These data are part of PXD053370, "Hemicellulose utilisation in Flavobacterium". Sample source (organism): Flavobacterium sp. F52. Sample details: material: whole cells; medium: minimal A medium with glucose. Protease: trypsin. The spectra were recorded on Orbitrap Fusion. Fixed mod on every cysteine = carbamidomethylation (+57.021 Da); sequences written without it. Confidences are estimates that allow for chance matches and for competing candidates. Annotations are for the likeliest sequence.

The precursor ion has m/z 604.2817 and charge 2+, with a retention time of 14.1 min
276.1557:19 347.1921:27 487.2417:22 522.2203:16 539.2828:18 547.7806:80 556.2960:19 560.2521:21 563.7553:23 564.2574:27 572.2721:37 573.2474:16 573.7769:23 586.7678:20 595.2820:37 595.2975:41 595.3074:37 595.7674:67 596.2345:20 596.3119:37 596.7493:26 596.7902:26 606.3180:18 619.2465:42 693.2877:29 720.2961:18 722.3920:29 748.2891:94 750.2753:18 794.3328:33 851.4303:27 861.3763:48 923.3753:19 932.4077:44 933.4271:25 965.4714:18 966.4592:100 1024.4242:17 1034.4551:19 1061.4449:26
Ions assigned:
  276.16 y2 +EK
  347.19 y3 +A
  619.25 b5
  748.29 b6 +E
  861.38 b7 +I
  932.41 b8 +A
  1061.44 b9 +E
  487.24 y8-H2O^2
  522.22 b9-H2O^2
  720.30 a6
  595.28 precursor-H2O^2
  595.77 precursor-NH3^2
Sequences that fit:
1) SERMDEIAEK, 0.99
Theoretical neutral mass: 1206.5551 Da
Intensity explained: 36%
Backbone bonds with an ion: 5 of 9
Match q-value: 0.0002
Measured neutral mass: 1206.549 Da